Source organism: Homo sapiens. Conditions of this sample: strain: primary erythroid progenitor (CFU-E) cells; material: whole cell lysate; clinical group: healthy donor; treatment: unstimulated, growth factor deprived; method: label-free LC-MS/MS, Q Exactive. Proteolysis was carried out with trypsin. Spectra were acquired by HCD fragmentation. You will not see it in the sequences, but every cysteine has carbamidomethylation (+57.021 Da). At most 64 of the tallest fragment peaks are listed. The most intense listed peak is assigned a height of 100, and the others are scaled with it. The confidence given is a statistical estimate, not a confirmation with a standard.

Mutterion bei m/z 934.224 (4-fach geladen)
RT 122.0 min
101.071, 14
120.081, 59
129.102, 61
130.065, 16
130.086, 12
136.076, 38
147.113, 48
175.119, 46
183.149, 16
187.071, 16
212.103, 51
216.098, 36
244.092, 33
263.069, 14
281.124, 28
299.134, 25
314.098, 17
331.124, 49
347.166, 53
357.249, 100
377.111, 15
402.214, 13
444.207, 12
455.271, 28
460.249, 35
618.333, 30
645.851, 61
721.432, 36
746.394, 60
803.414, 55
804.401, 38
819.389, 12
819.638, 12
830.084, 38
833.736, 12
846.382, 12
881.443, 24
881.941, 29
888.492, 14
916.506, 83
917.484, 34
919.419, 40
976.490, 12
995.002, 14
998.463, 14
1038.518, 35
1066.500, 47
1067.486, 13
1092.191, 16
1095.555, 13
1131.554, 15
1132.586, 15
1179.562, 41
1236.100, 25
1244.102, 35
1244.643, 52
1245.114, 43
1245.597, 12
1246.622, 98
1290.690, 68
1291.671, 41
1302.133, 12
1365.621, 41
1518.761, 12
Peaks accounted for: 147.113 -> y1 +K, 357.249 -> y3 +PI, 721.432 -> y6 +HQV, 1290.690 -> y11, 645.851 -> y11 2+, 881.443 -> y15 2+, 995.002 -> y17 2+ +NL, 1038.518 -> y18 2+ +S, 1244.643 -> y22 2+, 830.084 -> y22 3+, 1302.133 -> y23 2+ +D, 455.271 -> b4, 618.333 -> b5 +Y, 746.394 -> b6 +Q, 803.414 -> b7 +G, 402.214 -> b7 2+, 916.506 -> b8 +L, 1246.622 -> b11 +SQD, 129.102 -> y1-H2O, 130.086 -> y1-NH3, 1236.100 -> y22-NH3 2+, 212.103 -> internal-PN, 216.098 -> internal-SQ, 244.092 -> internal-QD, 331.124 -> internal-SQD, 444.207 -> internal-LSQD, 101.071 -> Imm-Q, 136.076 -> Imm-Y, 881.941 -> y15 2+ iso1
Proposed peptide: LRGQYQGLSQDPN[+0.9840]SLSNLDQDLPNNMIHQVPIK - toss-up; else LRGQYQGLSQDPNSLSNLDQDLPNNMIHQVPIK as its M+1 isotope - long shot; else LRGQYQGLSQDPNSLSNLDQ[+0.9840]DLPNNMIHQVPIK - long shot; else LRGQYQGLSQDPNSLSN[+0.9840]LDQDLPNNMIHQVPIK - long shot
From protein: UDP-glucose:glycoprotein glucosyltransferase 1 (UGGT1, Q9NYU2)
Location: 1434-1466
Observed mass: 3732.867 Da